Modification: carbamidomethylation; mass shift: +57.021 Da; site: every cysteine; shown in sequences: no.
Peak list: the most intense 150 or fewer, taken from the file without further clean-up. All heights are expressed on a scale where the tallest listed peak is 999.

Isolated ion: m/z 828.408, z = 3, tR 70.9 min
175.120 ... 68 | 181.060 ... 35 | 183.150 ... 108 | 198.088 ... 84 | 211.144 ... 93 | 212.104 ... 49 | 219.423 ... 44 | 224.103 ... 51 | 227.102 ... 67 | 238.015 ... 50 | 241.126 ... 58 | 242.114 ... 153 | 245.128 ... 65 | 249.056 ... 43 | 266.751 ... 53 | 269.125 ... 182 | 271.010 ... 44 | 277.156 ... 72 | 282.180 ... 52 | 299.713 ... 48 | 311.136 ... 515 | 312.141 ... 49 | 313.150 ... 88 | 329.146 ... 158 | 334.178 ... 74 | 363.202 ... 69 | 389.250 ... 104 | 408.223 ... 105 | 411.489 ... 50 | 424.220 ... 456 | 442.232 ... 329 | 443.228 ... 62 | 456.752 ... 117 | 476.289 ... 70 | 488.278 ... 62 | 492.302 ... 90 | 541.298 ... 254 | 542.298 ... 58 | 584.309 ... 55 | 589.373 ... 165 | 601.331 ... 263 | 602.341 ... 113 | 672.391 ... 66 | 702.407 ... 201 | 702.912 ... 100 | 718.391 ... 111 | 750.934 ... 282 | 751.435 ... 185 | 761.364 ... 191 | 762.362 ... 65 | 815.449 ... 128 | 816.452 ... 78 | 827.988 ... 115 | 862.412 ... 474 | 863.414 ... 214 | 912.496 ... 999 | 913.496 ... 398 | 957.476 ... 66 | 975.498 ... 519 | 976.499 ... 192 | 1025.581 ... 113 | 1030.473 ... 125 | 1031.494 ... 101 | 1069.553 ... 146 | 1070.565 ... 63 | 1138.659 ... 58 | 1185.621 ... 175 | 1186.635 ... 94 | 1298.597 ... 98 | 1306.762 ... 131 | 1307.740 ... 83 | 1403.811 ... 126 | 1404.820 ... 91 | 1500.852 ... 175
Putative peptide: YLGLFCEFPGNPLLTCPDLTR [near certain, 99%]
Monoisotopic mass: 2482.2025 Da
Share of listed intensity explained: 25%
Backbone bonds with an ion: 10 of 20
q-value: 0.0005
Source protein: cystathionine gamma-synthase (FUG_LOCUS350139, A0A2H3FHH2)
Position in protein: 351-371
Taxon: Gibberella zeae
Neutral mass: 2482.202 Da
Residues whose order the peaks leave open: Y1-L2, L4-F8, P9-N11, P12-L13, P17-D18, L19-T20
Identified fragments:
y(1) 175.12
y(3) 389.25
y(5) 601.33
y(6) 761.36
y(7) 862.41
y(8) 975.50
b(2) 277.16
b(3) 334.18
b(8) 1030.47
b(11) 1298.60
y(5)-NH3 584.31
internal-PGN 269.13
y(6) isotope 762.36
y(7) isotope 863.41
y(8) isotope 976.50

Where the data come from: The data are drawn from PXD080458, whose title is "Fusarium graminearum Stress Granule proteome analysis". Taxon: Fusarium graminearum. Experimental condition: extract: stress granule-enriched fraction. Protease: trypsin. MS instrument: Q Exactive.